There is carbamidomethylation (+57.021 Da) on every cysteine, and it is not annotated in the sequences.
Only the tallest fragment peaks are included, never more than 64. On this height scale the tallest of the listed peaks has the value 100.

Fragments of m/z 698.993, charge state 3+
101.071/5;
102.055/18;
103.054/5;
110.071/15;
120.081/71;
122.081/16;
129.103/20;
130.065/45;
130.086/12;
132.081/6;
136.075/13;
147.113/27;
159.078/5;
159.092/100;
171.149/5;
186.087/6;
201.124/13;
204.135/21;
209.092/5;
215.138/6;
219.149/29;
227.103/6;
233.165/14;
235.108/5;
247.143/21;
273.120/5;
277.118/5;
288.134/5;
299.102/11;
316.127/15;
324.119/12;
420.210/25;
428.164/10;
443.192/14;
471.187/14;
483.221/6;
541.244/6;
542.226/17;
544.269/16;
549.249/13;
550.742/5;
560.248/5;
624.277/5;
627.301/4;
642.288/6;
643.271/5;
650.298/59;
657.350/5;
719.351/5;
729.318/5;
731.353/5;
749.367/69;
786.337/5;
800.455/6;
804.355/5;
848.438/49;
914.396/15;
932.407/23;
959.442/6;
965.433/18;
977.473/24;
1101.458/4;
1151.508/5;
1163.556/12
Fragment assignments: 147.113 (y1), 204.135 (y2), 420.210 (y4), 549.249 (y5), 650.298 (y6), 749.367 (y7), 848.438 (y8), 977.473 (y9), 1163.556 (y10), 804.355 (b8), 932.407 (b9), 129.103 (y1-H2O), 130.086 (y1-NH3), 731.353 (y7-H2O), 209.092 (b2-NH3), 324.119 (b3-NH3), 471.187 (b4-NH3), 541.244 (b5-H2O), 542.226 (b5-NH3), 642.288 (b6-H2O), 643.271 (b6-NH3), 729.318 (b7-H2O), 786.337 (b8-H2O), 914.396 (b9-H2O), 1101.458 (b10-NH3), 101.071 (a1), 186.087 (internal GQ), 201.124 (internal VT), 273.120 (internal SGQ), 288.134 (internal WE-CO), 316.127 (internal WE), 102.055 (imm E), 120.081 (imm F), 159.092 (imm W)
Candidates:
1. QPDFATSGQWEVVTESEGK	very strong
Elemental formula: C91H135N23O34; Calculated mass: 2093.9542 Da; Explained intensity: 69%; Protein: Flavin-containing monooxygenase 5 (FMO5, P49326); Location: 117-135; Protein's organism: Homo sapiens; Measured neutral mass: 2093.957 Da; Residues the ladder does not order: Q1-G8, S16-E17

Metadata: Source organism: Homo sapiens. Sample conditions: method: Q Exactive, LC-MS/MS. Proteins were digested with trypsin. Fragmentation method: HCD.